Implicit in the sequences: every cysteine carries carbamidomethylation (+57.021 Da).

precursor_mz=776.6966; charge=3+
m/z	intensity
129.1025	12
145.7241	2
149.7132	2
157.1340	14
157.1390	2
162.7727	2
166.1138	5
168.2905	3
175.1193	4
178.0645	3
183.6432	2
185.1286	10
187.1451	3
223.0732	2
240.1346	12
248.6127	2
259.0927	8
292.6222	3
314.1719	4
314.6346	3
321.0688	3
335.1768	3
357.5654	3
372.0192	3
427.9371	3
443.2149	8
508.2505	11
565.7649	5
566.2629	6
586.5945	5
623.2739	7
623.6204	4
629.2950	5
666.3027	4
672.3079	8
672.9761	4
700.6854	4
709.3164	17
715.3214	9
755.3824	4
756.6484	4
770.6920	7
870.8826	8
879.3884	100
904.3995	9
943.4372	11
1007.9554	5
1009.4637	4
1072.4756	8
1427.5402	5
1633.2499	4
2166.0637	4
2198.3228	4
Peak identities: 157.13: a2, 166.11: y2++, 175.12: y1, 185.13: b2, 259.09: int. EE, 314.17: b3, 443.21: b4, 508.25: y8++, 565.76: y9++, 566.26: y9++ M+1, 623.27: y10++, 672.31: y17+++, 715.32: y18+++, 755.38: y6-NH3, 770.69: precursor-H2O+++, 870.88: y15-NH3++, 879.39: y15++, 943.44: y16++, 1007.96: y17++, 1072.48: y18++
Proposed peptides:
1. ALEEKPQTADDDNESQPERR (probable, 90%)
Modified residues: none | Monoisotopic mass: 2327.0626 Da | Intensity explained: 63% | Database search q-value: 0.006 | Observed mass: 2327.068 Da | Residues whose order the peaks leave open: A1-L2, P6-D10, N13-E18

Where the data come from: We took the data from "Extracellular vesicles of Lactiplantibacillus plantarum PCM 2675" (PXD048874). Proteins carried in extracellular vesicles of the probiotic Lactiplantibacillus plantarum PCM 2675 were identified by shotgun proteomics. Vesicles were isolated from cells grown on MRS agar, and two biological replicates were analysed; there is no comparison group in this dataset. Sample details: organism: Lactiplantibacillus plantarum; strain: PCM 2675; material: extracellular vesicles; medium: MRS agar. Enzyme used for proteolysis: trypsin. For these measurements the instrument was Q Exactive HF.